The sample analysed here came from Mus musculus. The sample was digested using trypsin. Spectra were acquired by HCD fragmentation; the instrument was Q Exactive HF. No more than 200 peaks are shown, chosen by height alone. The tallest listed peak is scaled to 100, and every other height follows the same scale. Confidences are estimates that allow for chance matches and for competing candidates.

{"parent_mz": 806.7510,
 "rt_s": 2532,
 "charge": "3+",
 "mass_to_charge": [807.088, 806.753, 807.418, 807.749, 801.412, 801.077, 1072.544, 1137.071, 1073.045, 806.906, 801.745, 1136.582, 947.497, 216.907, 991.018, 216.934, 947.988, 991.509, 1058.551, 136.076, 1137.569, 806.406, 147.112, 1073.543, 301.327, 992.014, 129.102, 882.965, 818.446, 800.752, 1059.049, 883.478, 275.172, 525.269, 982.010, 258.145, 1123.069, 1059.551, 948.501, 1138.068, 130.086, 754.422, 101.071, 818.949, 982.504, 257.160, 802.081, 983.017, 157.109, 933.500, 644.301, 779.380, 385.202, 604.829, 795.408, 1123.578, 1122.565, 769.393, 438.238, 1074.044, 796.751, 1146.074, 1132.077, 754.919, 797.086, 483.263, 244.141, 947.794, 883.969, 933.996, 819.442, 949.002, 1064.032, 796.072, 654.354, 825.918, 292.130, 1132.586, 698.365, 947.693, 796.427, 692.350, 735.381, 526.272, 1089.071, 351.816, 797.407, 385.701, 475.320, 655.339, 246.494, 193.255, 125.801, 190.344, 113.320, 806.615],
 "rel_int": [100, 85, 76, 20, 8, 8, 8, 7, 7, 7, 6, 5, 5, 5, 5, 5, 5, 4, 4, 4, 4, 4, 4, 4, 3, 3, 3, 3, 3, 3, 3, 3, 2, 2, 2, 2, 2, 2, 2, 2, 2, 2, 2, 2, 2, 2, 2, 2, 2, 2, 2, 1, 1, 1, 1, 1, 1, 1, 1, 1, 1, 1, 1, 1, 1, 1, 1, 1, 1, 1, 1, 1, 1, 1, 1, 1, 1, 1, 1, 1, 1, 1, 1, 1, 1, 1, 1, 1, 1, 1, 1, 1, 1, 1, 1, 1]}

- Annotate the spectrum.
  y1 +K = 147.112, y2 +Q = 275.172, y3 +Y = 438.238, y4 +S = 525.269, b2 +RS = 244.141, b5 +PAA = 483.263, b7 +SQ = 698.365, b8 +A = 769.393, b8++ = 385.202, b12++ = 604.829, b13++ +V = 654.354, b15++ +SL = 754.422, b16++ +Q = 818.446, b17++ +E = 882.965, b18++ +E = 947.497, b19++ +S = 991.018, b20++ +Y = 1072.544, b21++ +Q = 1136.582, y1-H2O = 129.102, y1-NH3 = 130.086, y2-H2O = 257.160, y2-NH3 = 258.145, y21-H2O++ = 1122.565, y21-NH3++ = 1123.069, b19-H2O++ = 982.010, b20-NH3++ = 1064.032, prec-H2O+++ = 800.752, prec-NH3+++ = 801.077, prec+++ = 806.753, internal-YQ = 292.130, imm Q = 101.071, imm Y = 136.076, b8++ M+1 = 385.701, y4 M+1 = 526.272, b15++ M+1 = 754.919, prec-NH3+++ M+1 = 801.412, prec-NH3+++ M+2 = 801.745, prec-NH3+++ M+3 = 802.081, prec+++ M+1 = 807.088, prec+++ M+2 = 807.418, prec+++ M+3 = 807.749, b16++ M+1 = 818.949, b19-H2O++ M+1 = 982.504, b20++ M+1 = 1073.045, b20++ M+2 = 1073.543, b20++ M+3 = 1074.044, y21-NH3++ M+1 = 1123.578

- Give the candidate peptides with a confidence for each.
  RSPAASQAPVSRVSLQEESYQK
Confidence: very strong
Alternatives: n/a

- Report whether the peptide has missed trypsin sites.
  Yes, 2; the enzyme did not cut after R1 and R12.

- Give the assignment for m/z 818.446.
  The peak at m/z 818.446 comes from b16++, that is, the first 16 residues (RSPAASQAPVSRVSLQ), charge 2+.

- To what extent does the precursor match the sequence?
  The computed m/z is 806.7506; the error is therefore +0.5 ppm.